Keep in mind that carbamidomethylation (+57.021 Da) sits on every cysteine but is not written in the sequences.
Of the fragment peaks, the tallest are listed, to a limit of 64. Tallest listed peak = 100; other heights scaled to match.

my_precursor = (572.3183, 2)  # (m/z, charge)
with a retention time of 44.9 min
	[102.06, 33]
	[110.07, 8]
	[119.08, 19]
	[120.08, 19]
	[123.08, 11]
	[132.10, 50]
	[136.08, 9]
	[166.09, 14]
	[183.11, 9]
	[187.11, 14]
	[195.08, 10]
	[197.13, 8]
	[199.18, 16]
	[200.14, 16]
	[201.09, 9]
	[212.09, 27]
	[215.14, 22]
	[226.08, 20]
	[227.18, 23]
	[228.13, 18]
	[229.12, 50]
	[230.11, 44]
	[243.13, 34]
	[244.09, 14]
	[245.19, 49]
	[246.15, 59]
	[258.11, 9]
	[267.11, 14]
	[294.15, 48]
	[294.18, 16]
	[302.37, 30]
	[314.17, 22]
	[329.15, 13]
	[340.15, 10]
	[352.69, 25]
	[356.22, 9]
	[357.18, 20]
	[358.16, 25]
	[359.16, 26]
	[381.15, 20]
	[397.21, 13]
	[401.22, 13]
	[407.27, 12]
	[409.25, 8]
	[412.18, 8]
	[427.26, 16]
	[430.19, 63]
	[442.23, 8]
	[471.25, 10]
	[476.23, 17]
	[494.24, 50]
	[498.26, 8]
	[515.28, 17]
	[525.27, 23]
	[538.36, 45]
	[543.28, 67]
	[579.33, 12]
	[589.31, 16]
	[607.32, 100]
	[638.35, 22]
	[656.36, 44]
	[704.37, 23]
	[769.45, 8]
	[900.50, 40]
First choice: TQEAIILENL
Probability correct: 99%
PTMs: none; Formula: C50H86N12O18; Calculated mass: 1142.6183 Da; Mass error: +3.3 ppm; Intensity explained: 43%; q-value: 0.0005; Taxon: Legionella pneumophila; Specificity: one end was not made by the enzyme; Stretches of unproven order: T1-Q2
Marked peaks: b(5) at 543.28, b(4) at 430.19, y(2) at 246.15, y(1) at 132.10, y(2)-NH3 at 229.12, b(2) at 230.11, b(6) at 656.36, immonium E at 102.06, b(3) at 359.16, y(3)-NH3 at 358.16, b(5)-H2O at 525.27, int EAI at 314.17, b(6)-H2O at 638.35, y(3)-H2O at 357.18, y(2)-H2O at 228.13, a(5) at 515.28, int EAII at 427.26, int QEA at 329.15, y(4)-NH3 at 471.25, int ILE at 356.22, b(4)-H2O at 412.18, b(7) at 769.45, int QEAI at 442.23

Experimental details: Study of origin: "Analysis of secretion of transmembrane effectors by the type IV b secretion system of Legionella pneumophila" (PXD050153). Species: Legionella pneumophila. Enzyme used for proteolysis: trypsin. The instrument in this experiment was Q Exactive; ions were fragmented by HCD.